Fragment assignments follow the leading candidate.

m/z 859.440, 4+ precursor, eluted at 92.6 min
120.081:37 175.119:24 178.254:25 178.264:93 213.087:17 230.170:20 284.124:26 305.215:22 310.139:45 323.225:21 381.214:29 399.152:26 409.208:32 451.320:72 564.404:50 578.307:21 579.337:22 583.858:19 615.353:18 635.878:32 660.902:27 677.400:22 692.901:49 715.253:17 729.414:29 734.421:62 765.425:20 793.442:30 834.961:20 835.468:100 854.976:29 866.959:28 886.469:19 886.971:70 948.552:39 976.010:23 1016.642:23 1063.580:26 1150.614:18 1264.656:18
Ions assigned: immonium F at 120.081, y1 at 175.119, int(DPA) at 284.124, cleaved tag at 305.215, int(DPAD) at 399.152, b4^2 at 579.337, b5^2 at 635.878, y5 at 677.400, b6^2 at 692.901, y6 at 734.421, y7 at 835.468, b9^2 at 886.971, y8 at 948.552, y9 at 1063.580, y10 at 1150.614, y12 at 1264.656
Match: [TMTpro]-K[TMTpro]M[Oxidation]C[Carbamidomethyl]LLNWSDPADDGGSDITGFIIER
Confidence in the match: 99%
Competing matches: nothing close
Modified residues: a TMTpro tag on the N-terminus, a TMTpro tag on K1, oxidation on M2 and carbamidomethylation on C3
Chemical formula: C137[13C]14H238N34[15N]4O48S2
Bond coverage: 12 of 24
Protein: Titin (Ttn, A2ASS6)
Protein positions: 17000-17024
Taxon: Mus musculus
Observed mass: 3433.731 Da
Residues whose order the peaks leave open: K1-L4, W7-D9, P10-D13, F21-E24

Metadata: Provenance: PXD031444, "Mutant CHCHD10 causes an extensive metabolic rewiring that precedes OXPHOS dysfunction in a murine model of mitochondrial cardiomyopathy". This one is from Mus musculus. Sample conditions: material: heart. Proteins were subjected to digestion with trypsin. For these measurements the instrument was Orbitrap Fusion Lumos and fragmentation was done by HCD.